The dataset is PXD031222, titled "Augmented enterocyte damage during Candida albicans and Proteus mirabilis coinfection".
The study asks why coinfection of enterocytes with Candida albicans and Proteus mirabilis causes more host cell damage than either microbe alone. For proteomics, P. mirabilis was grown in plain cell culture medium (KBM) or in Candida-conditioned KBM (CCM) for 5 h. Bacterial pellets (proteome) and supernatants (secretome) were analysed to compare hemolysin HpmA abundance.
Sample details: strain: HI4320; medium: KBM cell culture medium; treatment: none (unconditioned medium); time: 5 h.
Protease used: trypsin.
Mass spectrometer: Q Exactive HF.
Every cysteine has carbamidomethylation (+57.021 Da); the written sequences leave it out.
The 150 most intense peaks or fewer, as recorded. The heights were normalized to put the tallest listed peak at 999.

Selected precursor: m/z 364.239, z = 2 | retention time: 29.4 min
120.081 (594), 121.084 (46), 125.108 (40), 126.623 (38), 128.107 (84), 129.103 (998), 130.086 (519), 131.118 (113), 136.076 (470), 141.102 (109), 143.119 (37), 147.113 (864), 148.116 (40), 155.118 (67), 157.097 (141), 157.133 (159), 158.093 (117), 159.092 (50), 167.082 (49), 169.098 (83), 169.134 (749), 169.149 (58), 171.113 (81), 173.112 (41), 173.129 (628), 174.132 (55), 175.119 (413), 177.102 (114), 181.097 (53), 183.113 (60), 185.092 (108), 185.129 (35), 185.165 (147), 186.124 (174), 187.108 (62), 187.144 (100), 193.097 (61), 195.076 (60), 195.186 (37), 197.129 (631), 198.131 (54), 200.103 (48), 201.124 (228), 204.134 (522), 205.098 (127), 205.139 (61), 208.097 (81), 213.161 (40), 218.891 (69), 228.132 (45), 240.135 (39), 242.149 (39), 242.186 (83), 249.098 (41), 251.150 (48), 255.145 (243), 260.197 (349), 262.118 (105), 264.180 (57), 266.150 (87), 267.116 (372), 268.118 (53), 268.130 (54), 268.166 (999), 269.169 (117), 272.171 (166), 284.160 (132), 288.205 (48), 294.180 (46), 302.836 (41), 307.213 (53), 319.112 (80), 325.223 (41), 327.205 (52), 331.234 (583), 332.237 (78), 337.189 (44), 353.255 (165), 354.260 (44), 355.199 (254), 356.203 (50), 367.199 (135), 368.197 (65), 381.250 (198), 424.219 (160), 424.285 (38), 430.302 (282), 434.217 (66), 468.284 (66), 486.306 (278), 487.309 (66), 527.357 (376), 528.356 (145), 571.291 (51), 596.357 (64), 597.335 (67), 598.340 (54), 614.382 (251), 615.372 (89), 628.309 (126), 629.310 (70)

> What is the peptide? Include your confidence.
ISPVALK (99%)

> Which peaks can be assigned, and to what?
129.103 (y1-H2O+), 130.086 (y1-NH3+), 147.113 (y1+), 148.116 (y1+ isotope), 173.129 (a2+), 174.132 (a2+ isotope), 183.113 (b2-H2O+), 201.124 (b2+), 242.186 (y2-H2O+), 260.197 (y2+), 264.180 (y5++), 266.150 (int. SPV-H2O), 268.166 (int. PVA), 269.169 (int. PVA isotope), 284.160 (int. SPV), 331.234 (y3+), 332.237 (y3+ isotope), 355.199 (int. SPVA), 356.203 (int. SPVA isotope), 381.250 (int. PVAL), 430.302 (y4+), 468.284 (b5+), 527.357 (y5+), 528.356 (y5+ isotope), 614.382 (y6+)